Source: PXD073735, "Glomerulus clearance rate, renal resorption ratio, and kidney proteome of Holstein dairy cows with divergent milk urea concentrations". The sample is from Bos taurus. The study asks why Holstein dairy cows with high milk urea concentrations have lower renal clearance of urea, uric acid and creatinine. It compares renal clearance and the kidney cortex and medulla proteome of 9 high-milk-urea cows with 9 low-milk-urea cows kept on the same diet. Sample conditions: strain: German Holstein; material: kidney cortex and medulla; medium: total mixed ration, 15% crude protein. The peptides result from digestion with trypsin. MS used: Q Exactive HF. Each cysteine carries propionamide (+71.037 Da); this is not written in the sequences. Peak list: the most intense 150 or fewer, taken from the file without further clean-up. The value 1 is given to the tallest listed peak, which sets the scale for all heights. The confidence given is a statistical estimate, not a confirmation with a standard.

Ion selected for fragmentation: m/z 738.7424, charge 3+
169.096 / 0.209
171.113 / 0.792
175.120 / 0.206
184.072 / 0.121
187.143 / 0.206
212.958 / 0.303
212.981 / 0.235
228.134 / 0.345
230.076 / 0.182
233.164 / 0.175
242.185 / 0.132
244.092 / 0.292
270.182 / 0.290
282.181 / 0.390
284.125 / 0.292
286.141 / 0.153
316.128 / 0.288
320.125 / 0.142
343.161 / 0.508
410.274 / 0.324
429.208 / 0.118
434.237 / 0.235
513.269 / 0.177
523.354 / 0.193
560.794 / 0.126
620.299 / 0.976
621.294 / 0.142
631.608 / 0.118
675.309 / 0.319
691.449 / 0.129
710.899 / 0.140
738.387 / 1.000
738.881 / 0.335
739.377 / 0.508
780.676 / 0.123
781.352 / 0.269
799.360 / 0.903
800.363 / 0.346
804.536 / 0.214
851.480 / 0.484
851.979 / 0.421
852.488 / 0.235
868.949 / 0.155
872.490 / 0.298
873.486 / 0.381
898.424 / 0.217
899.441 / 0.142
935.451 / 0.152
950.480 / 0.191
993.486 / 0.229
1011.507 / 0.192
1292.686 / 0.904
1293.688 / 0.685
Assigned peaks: -
Best match: no confident match
Precursor neutral mass: 2213.205 Da